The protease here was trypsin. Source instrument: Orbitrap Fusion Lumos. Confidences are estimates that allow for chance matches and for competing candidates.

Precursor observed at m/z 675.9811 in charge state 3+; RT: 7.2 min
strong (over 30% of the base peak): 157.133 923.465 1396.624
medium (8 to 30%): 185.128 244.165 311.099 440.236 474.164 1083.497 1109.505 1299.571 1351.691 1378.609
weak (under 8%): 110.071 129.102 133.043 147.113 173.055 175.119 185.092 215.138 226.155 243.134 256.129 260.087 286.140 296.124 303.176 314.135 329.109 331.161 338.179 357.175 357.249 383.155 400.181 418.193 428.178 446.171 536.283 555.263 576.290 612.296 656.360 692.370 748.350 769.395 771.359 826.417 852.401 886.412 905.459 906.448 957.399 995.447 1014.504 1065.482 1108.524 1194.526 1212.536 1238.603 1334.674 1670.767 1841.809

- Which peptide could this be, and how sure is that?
  AIGDSSVPSEC[+57.0215]PGTLDHQR
ID confidence: secure
Alternative assignments: none found

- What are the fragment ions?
  110.071 [imm. H]; 133.043 [imm. C(cam)]; 157.133 [a2]; 173.055 [internal GD]; 175.119 [y1]; 185.092 [internal PS]; 185.128 [b2]; 215.138 [internal TL]; 256.129 [internal PGT]; 260.087 [internal GDS]; 286.140 [internal IGD]; 296.124 [internal PSE-H2O]; 303.176 [y2]; 314.135 [internal PSE]; 357.175 [b4]; 440.236 [y3]; 474.164 [internal PSEC[+57.0215]]; 555.263 [y4]; 612.296 [b7-H2O]; 748.350 [y13^2]; 769.395 [y6]; 826.417 [y7]; 905.459 [y8-H2O]; 906.448 [y8-NH3]; 923.465 [y8]; 1065.482 [y9-H2O]; 1083.497 [y9]; 1194.526 [y10-H2O]; 1212.536 [y10]; 1299.571 [y11]; 1378.609 [y12-H2O]; 1396.624 [y12]; 1841.809 [y17]

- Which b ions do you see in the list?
  b2 and b4.

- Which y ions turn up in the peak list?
  y1, y2, y3, y4, y6, y7, y8, y9, y10, y11, y12, y13 and y17.

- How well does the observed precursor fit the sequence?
  Theory gives m/z 675.9813; the error is then -0.3 ppm.